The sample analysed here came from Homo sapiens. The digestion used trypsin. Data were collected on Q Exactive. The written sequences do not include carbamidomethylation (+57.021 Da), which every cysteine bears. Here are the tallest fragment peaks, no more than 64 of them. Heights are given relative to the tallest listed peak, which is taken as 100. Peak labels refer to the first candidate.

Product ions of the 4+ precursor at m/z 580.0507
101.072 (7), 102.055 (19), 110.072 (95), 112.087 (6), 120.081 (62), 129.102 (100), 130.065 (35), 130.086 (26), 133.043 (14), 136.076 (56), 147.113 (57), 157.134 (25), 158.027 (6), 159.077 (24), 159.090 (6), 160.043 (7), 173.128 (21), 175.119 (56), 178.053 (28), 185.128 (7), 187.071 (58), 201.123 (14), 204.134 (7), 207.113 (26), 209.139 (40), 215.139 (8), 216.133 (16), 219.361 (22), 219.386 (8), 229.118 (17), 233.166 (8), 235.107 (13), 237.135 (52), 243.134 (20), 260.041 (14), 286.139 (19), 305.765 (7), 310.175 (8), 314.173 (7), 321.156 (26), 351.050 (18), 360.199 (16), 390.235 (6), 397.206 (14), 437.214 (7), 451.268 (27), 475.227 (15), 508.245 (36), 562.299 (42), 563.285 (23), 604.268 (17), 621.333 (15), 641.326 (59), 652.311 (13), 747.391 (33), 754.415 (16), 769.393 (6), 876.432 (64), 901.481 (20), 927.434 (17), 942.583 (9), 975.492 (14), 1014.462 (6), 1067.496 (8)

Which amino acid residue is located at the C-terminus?
K, that is, lysine.

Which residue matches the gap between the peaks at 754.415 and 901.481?
The step is 147.066; phenylalanine (F) has residue mass 147.068 and matches it.

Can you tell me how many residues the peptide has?
The peptide has 19 residues.

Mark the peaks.
y1 +K = 147.113; y2 +Y = 310.175; y3 +S = 397.206; y5 +PF = 641.326; y6 +L = 754.415; y7 +F = 901.481; b2 +HV = 237.135; b4 +AE = 437.214; b5 +A = 508.245; b6 +I = 621.333; b11^2 = 652.311; y1-H2O = 129.102; y1-NH3 = 130.086; a2 = 209.139; immonium Q = 101.072; immonium E = 102.055; immonium H = 110.072; immonium F = 120.081; immonium C(cam) = 133.043; immonium Y = 136.076

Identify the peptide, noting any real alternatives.
1. HVAEAICKEQHLFLPFSYK	confident, 99%

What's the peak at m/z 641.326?
m/z 641.326 is y5: the last 5 residues (PFSYK), charge 1+.